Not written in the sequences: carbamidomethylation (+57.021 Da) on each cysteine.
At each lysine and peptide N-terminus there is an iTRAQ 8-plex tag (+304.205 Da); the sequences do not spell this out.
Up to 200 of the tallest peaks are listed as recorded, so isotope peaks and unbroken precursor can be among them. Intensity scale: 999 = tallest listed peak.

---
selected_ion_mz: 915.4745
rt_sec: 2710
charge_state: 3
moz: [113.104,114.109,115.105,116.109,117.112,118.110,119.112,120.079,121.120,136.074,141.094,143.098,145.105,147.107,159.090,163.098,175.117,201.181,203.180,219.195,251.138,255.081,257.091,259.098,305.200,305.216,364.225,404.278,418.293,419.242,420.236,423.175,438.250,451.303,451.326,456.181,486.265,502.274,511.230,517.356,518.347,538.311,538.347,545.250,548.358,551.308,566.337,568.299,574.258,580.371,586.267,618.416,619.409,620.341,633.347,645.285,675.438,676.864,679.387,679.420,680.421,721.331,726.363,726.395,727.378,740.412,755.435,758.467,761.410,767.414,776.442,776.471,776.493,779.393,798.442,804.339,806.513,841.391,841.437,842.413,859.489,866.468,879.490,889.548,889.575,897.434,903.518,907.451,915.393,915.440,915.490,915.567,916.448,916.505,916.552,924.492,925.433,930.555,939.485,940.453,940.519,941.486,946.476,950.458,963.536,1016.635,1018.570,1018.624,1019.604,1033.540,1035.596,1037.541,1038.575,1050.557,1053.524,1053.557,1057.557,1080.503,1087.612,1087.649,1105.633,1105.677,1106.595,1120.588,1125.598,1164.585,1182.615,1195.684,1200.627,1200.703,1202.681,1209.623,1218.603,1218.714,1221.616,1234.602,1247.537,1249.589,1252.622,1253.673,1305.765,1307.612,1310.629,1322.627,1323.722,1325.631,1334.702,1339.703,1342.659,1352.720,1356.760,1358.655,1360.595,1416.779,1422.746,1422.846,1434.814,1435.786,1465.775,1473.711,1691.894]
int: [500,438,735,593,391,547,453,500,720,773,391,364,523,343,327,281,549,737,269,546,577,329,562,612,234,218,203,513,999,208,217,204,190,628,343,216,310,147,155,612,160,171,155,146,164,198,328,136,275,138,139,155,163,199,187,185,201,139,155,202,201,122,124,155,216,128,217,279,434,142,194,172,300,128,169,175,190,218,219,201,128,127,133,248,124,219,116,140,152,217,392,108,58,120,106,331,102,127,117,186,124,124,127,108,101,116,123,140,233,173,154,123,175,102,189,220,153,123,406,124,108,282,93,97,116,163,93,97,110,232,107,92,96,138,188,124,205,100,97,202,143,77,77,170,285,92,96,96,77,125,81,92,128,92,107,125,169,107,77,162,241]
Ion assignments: y1 = 451.326 | y2 = 566.337 | y3 = 726.363 | y4 = 841.391 | y5 = 940.453 | y6 = 1053.557 | y7 = 1182.615 | y8 = 1310.629 | b1 = 418.293 | b2 = 517.356 | b3 = 618.416 | b4 = 675.438 | b5 = 776.471 | b6 = 889.575 | b7 = 1018.624 | b8 = 1105.633 | b9 = 1218.714 | b10 = 1305.765 | b11 = 1434.814 | b13 = 1691.894 | y7-H2O = 1164.585 | b5-H2O = 758.467 | b8-H2O = 1087.612 | b9-H2O = 1200.703 | b11-H2O = 1416.779 | prec^3+ = 915.490 | tag reporter = 113.104 | tag reporter = 114.109 | tag reporter = 115.105 | tag reporter = 116.109 | tag reporter = 117.112 | tag reporter = 118.110 | tag reporter = 119.112 | tag reporter = 121.120
Peptide call: IVTGTLESLSEQELVDCDK
How sure: 0.90
Next best: none
PTMs: only the fixed ones
Precursor error: -14.4 ppm
Share of listed intensity explained: 29%
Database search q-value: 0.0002
Observed mass: 2743.402 Da
Order not shown by the fragments: none

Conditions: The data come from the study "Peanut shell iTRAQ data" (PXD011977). The biological material was derived from Arachis hypogaea. Conditions of this sample: run type: fraction series; material: shell; extract: high-pH reversed-phase peptide fraction; itraq channels: mixed treatment conditions. Digestion: trypsin. The mass spectrometer was TripleTOF 5600.